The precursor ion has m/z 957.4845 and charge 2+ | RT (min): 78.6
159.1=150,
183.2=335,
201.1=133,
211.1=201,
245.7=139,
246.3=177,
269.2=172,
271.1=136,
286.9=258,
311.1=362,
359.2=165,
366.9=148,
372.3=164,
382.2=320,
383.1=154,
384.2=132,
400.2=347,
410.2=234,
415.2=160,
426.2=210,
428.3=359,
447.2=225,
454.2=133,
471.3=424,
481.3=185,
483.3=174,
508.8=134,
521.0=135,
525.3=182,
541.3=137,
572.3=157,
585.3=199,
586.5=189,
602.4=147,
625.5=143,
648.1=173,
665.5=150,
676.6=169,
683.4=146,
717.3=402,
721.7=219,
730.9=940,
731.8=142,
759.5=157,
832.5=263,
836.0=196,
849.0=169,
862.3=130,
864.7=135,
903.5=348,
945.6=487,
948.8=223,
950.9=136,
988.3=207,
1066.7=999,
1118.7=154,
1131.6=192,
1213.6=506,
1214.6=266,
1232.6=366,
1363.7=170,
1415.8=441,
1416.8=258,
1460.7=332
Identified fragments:
246.3	y2
359.2	y3
602.4	y6
717.3	y7
832.5	y8
903.5	y9
1066.7	y10
1213.6	y11
1415.8	y13
286.9	b4
400.2	b5
585.3	y6-NH3
269.2	b4-H2O
382.2	b5-H2O
481.3	b6-H2O
683.4	b8-H2O
372.3	a5
471.3	a6
572.3	a7
948.8	parent-H2O^2
1214.6	y11 isotope
1416.8	y13 isotope
Interpretation: AGASLVTTFYADDAATLAR - firm
Modified residues: none
Chemical formula: C84H132N22O29
Calculated monoisotopic mass: 1912.9531 Da
Precursor error: +0.7 ppm
Bond coverage: 11 of 18
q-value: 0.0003
Source protein: Peptidase M29 aminopeptidase II (Mchl_3780, B7KX74)
Protein positions: 58-76
Protein's organism: Methylorubrum extorquens
Measured neutral mass: 1912.954 Da
Order taken from the database: A1-S4, A14-T16, A18-R19

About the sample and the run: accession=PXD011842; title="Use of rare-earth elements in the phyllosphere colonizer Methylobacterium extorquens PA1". Taxon: Methylorubrum extorquens PA1. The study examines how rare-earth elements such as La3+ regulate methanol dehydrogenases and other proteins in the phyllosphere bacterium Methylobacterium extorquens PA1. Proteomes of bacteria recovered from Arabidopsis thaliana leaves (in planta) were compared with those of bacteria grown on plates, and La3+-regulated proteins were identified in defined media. Sample details: strain: PA1; material: bacterial cells. Enzymatic digestion was performed using trypsin. Setup: Orbitrap Fusion, HCD. The fragment scans are low resolution (about ±0.5 m/z).